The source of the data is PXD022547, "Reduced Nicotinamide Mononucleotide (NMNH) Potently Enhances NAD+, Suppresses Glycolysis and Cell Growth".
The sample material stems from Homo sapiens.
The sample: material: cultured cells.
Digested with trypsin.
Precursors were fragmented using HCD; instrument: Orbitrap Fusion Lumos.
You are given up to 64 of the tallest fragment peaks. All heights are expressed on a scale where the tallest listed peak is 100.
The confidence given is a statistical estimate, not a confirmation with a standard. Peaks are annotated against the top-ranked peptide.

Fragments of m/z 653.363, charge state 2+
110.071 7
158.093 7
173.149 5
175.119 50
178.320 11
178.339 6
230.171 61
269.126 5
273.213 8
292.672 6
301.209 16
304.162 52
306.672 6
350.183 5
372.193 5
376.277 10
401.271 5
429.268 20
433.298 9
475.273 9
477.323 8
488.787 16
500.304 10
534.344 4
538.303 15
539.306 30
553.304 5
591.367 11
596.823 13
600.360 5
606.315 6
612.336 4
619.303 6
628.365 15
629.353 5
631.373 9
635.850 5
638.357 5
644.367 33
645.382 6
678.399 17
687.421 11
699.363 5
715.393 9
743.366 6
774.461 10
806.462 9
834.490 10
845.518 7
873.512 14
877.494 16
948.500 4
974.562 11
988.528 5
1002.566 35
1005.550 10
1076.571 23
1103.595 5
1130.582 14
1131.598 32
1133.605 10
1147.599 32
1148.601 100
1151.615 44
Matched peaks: 158.093 = y1-NH3, 175.119 = y1, 230.171 = whole tag, 304.162 = y2, 488.787 = y6^2, 553.304 = y7^2, 596.823 = y8^2, 619.303 = y5, 644.367 = prec-H2O^2, 687.421 = b4, 774.461 = b5, 873.512 = b6, 1002.566 = b7, 1131.598 = b8
Putative peptide: LSEK[TMT6plex]SVEER
Est. probability: 99%
Other possibilities: none
Formula: C52[13C]4H97N14[15N]O20 | Theoretical neutral mass: 1304.7139 Da | Explained intensity: 36% | Source protein: Lamina-associated polypeptide 2, isoform alpha (TMPO, P42166) | Location: 432-440 | Species: Homo sapiens | Observed mass: 1304.711 Da